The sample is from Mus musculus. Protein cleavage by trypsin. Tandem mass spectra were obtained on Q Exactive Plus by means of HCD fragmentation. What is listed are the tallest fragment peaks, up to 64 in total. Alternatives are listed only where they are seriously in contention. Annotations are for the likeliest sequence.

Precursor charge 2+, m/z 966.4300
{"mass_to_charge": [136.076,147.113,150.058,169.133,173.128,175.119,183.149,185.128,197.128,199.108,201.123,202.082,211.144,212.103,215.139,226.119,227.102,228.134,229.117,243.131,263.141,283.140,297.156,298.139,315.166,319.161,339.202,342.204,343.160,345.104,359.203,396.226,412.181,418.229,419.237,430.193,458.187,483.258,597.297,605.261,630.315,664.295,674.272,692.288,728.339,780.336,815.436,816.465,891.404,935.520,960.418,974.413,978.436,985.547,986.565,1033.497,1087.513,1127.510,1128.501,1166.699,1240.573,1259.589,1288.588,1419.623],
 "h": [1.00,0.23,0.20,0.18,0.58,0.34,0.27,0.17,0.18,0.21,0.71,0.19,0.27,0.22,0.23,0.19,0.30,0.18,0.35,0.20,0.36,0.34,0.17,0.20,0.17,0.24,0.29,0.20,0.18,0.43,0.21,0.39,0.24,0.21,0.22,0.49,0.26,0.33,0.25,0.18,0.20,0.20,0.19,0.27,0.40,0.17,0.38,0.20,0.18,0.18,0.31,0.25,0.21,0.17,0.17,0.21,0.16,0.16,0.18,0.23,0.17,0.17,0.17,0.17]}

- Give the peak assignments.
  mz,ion
136.076,Imm-Y
430.193,a5
345.104,b4
396.226,internal-PGGAI
263.141,y2
283.140,internal-PGGA
483.258,internal-PGGAIS
692.288,b7
458.187,b5
974.413,b11
212.103,internal-PGG
150.058,y1
664.295,a7
674.272,b7-H2O
605.261,b6
343.160,internal-GDGI
1419.623,b15
315.166,internal-ISN
1240.573,y12
1288.588,b14
297.156,internal-ISN-H2O
1087.513,b12

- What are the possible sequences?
  DGDGIFSPGGAISNMYSIM (99%)

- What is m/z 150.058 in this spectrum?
  The peak at m/z 150.058 is y1: the last residue (M), charge 1+.